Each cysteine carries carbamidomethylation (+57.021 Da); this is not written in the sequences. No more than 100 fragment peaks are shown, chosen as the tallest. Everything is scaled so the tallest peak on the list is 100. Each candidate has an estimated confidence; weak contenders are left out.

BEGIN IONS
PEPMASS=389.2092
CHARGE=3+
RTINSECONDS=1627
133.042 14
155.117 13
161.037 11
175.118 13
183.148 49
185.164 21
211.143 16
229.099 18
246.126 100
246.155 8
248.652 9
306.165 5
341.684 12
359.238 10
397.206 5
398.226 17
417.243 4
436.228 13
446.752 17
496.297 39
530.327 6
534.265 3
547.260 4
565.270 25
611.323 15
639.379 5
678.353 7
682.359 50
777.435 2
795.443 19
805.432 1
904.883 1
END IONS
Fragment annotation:
- 133.042: a1
- 175.118: y1
- 183.148: int(LP-CO)
- 211.143: int(LP)
- 246.126: a2
- 246.155: y2
- 248.652: y4++
- 306.165: y5++
- 341.684: y6++
- 359.238: y3
- 397.206: int(PLAD)
- 398.226: y7++
- 446.752: y8++
- 496.297: y4
- 534.265: int(PLADH)
- 611.323: y5
- 682.359: y6
- 777.435: y7-H2O
- 795.443: y7
Putative peptide: CLPLADHIAR
Assignment confidence: high, 99%
Modifications: only the fixed ones; Theoretical neutral mass: 1164.6074 Da; Explained intensity: 75%; Bonds covered: 8 of 9; Protein's organism: Mycolicibacterium smegmatis; Measured neutral mass: 1164.606 Da

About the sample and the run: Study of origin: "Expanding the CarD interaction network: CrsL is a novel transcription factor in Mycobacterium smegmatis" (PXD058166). The material is from Mycolicibacterium smegmatis. FLAG pull-downs were used to find interaction partners of the essential transcription factor CarD and of ApeB in Mycobacterium smegmatis. Eluates from CarD-FLAG, ApeB-FLAG and untagged wild-type strains were analysed at exponential and stationary growth phase, one run each. Sample details: material: cells; genotype: CarD-FLAG; treatment: anhydrotetracycline induction; dose: 1 ng/mL anhydrotetracycline; time: exponential phase (6 h); medium: Middlebrook 7H9 with 0.2% glycerol and 0.05% Tween 80; extract: anti-FLAG immunoprecipitation eluate. Protease for the digest: trypsin. The measurements used Orbitrap Fusion Lumos as the mass spectrometer and HCD for fragmentation.